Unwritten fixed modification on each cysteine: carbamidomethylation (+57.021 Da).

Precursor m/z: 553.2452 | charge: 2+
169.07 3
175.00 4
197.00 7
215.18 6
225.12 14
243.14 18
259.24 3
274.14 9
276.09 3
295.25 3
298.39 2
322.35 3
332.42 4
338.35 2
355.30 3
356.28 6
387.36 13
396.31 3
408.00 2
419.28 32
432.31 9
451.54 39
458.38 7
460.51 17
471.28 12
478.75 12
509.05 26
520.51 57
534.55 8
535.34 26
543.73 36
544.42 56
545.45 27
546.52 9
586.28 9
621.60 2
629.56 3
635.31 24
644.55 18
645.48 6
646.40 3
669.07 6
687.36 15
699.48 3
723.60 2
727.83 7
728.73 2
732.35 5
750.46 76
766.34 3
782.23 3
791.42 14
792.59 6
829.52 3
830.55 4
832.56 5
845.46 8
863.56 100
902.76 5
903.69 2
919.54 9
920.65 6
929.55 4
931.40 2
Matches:
1. [+42.0106]-AELDDTPM[+15.9949]R, probability 80%
Precursor neutral mass: 1104.476 Da
Annotation:
a2: 215.18
b2-H2O: 225.12
b2: 243.14
y2: 322.35
b3-H2O: 338.35
b3: 356.28
y3: 419.28
y7²⁺: 432.31
b4: 471.28
y4: 520.51
precursor-H2O²⁺: 544.42
b5: 586.28
y5: 635.31
b6: 687.36
y6-H2O: 732.35
y6: 750.46
b7-H2O: 766.34
y7-H2O: 845.46
y7: 863.56
b8: 931.40

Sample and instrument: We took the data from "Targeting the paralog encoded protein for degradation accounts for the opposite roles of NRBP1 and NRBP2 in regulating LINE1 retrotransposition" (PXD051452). Species: Homo sapiens. Conditions of this sample: strain: MCF-7; material: cells; extract: immunoprecipitate, in-gel trypsin digest. The enzyme used for digestion was trypsin. Fragment tolerance: 0.5 m/z.